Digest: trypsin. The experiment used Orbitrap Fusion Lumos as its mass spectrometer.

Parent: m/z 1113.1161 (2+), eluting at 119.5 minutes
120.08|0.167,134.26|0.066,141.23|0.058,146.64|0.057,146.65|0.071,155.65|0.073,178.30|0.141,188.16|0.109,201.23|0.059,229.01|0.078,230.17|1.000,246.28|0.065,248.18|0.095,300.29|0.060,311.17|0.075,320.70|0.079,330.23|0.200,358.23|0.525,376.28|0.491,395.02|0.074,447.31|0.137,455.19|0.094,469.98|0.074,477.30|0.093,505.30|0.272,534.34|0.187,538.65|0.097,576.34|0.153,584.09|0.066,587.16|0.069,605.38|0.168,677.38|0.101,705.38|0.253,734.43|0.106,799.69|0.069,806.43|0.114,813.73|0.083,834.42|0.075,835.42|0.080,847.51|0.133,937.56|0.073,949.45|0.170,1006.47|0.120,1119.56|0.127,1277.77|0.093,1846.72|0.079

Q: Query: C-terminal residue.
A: Lysine (K)

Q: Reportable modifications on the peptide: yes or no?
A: Yes, namely a TMT 6/10/11-plex tag on the N-terminus and a TMT 6/10/11-plex tag on K16.

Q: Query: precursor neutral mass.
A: The m/z less the proton mass (1.00728), all multiplied by 2, is 2224.218 Da.

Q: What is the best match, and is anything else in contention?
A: {"[TMT6plex]-QFAEENGLLFLEASAK[TMT6plex]": "99%"}

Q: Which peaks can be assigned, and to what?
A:
- 120.08: F immonium
- 230.17: whole tag
- 330.23: a1+
- 358.23: b1+
- 376.28: y1+
- 447.31: y2+
- 477.30: a2+
- 505.30: b2+
- 534.34: y3+
- 576.34: b3+
- 605.38: y4+
- 677.38: a4+
- 705.38: b4+
- 734.43: y5+
- 806.43: a5+
- 834.42: b5+
- 835.42: b5+ 13C
- 847.51: y6+
- 1277.77: y10+

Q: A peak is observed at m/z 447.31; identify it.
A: m/z 447.31, ion y2+, the last 2 residues (AK), charge 1+.

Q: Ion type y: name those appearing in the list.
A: y1, y2, y3, y4, y5, y6 and y10.

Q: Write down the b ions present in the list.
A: b1, b2, b3, b4 and b5.

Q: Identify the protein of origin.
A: Ras-related protein Rab-14 (Rab14, Q91V41), residues 141 to 156.